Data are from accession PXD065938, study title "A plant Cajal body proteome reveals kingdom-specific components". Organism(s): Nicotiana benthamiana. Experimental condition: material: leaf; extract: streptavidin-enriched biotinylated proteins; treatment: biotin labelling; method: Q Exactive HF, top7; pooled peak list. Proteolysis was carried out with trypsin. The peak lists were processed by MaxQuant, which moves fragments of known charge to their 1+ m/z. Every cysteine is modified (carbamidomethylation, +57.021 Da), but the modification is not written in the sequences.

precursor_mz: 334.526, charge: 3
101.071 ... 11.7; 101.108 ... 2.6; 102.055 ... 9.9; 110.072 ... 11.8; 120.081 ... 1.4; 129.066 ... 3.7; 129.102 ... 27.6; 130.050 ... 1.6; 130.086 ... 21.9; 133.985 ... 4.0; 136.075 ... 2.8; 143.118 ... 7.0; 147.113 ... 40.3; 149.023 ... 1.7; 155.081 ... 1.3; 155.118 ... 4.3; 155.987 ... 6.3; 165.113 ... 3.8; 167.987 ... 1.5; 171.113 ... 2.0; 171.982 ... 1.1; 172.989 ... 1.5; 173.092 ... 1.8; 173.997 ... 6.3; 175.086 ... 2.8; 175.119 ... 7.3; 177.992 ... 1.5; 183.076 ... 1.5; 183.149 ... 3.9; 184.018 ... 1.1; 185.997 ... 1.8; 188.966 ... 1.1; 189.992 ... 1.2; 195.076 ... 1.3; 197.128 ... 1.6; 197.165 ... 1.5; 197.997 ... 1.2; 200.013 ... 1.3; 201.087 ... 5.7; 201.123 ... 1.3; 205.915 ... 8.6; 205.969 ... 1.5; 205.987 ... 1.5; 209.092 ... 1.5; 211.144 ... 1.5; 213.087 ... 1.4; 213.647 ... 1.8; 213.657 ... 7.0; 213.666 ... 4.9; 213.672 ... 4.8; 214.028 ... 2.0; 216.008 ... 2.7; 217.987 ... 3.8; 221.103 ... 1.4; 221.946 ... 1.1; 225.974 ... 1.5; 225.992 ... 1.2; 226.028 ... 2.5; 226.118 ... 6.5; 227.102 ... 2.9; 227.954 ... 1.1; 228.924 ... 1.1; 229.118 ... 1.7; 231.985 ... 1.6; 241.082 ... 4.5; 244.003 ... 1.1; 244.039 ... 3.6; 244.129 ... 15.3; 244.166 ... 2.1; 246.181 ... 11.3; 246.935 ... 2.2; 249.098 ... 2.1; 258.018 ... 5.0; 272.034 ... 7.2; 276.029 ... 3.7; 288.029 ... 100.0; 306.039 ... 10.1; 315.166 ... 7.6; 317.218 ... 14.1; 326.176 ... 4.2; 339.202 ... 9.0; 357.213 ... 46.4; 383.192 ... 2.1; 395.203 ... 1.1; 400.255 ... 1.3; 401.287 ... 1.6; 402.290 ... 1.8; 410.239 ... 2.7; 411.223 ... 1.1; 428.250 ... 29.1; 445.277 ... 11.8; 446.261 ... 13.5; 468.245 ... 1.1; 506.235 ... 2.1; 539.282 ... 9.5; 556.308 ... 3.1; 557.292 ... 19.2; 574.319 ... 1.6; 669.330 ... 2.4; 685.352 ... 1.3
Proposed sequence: KDIAQEAVK (0.99)
Calculated monoisotopic mass: 1000.5553 Da
Explained intensity: 47%
Bond coverage: 7 of 8
Neutral mass: 1000.556 Da
Residues the ladder does not order: K1-D2
What each peak is: 357.213 is b3 | 147.113 is y1 | 428.250 is b4 | 129.102 is y1-H2O | 130.086 is y1-NH3 | 557.292 is y5-NH3 | 244.129 is b2 | 317.218 is y3 | 446.261 is y4 | 101.071 is immonium Q | 246.181 is y2 | 102.055 is immonium E | 539.282 is b5-NH3 | 339.202 is b3-H2O | 226.118 is b2-H2O | 556.308 is b5 | 227.102 is b2-NH3 | 410.239 is b4-H2O | 101.108 is a1 | 574.319 is y5 | 685.352 is b6 | 400.255 is a4 | 411.223 is b4-NH3